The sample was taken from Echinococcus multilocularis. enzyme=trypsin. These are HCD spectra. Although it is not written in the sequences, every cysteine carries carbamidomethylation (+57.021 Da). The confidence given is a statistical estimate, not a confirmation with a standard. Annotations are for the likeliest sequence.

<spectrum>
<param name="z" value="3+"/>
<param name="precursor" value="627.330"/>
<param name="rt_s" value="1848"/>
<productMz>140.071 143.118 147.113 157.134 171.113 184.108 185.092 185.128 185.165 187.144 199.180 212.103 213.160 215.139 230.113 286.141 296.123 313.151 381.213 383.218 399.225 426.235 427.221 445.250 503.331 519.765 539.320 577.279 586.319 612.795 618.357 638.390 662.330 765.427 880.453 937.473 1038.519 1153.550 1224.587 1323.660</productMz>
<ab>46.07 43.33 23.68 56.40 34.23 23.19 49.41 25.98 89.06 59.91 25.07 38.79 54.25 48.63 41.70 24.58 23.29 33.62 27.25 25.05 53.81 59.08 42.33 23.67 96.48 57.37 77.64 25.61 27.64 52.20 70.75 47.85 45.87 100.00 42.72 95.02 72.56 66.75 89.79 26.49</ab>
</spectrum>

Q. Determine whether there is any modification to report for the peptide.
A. Negative.

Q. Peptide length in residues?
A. 17 residues long.

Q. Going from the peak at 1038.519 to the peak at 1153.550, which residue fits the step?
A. The gap amounts to 115.031; the matching residue is aspartate (D) at residue mass 115.027.

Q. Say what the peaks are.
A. 147.113 y1 +K, 503.331 y4 +SIR, 618.357 y5 +D, 765.427 y6 +F, 383.218 y6 2+, 880.453 y7 +D, 937.473 y8 +G, 1038.519 y9 +T, 519.765 y9 2+, 1153.550 y10 +D, 577.279 y10 2+, 1224.587 y11 +A, 612.795 y11 2+, 1323.660 y12 +V, 662.330 y12 2+, 230.113 b2 +QT, 212.103 b2-H2O, 313.151 b3-H2O, 426.235 b4-H2O, 427.221 b4-NH3, 539.320 b5-H2O, 638.390 b6-H2O, 143.118 internal VA-CO, 171.113 internal VA, 185.165 internal IV-CO, 187.144 internal TI-CO, 213.160 internal IV, 215.139 internal TI, 286.141 internal VAD, 399.225 internal IVAD

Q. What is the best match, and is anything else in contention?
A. QTTIIVADTGDFDSIRK (secure)

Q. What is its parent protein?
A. Transaldolase (EmuJ_000092800, A0A087VYA8), residues 12 to 28.

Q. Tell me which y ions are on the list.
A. y1, y4, y5, y6, y7, y8, y9, y10, y11 and y12.

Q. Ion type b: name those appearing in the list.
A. b2.